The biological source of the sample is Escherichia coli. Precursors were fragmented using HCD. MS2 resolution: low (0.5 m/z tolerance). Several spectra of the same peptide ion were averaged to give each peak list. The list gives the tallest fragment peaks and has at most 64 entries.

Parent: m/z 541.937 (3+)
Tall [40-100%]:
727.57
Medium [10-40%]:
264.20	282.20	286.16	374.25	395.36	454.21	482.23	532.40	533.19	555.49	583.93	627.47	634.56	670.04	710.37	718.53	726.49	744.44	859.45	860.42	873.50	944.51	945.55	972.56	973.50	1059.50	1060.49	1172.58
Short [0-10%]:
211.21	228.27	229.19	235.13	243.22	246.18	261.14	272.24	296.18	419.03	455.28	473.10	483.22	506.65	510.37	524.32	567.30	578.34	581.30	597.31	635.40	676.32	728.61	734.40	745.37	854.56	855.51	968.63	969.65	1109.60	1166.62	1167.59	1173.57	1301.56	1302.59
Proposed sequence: GIDATGHIDYADL(+6)EK (prob. 0.99)
Elemental formula: C64[13C]6H108N18O26
Monoisotopic mass: 1622.7883 Da
Bond coverage: 11 of 14
From protein: Serine hydroxymethyltransferase (glyA, P0A825)
Species: Escherichia coli
Stretches of unproven order: G1-I2, L13-K15
Peaks accounted for:
- y3, 395.36
- y4, 510.37
- y5, 581.30
- y6, 744.44
- y7, 859.45
- y8, 972.56
- y9, 1109.60
- y9^2+, 555.49
- y10, 1166.62
- y10^2+, 583.93
- y11^2+, 634.56
- y12^2+, 670.04
- y13^2+, 727.57
- b3, 286.16
- y6-H2O, 726.49
- y13-H2O^2+, 718.53
- b8-H2O^2+, 374.25
- y6 13C, 745.37
- y7 13C, 860.42
- y8 13C, 973.50
- y10 13C, 1167.59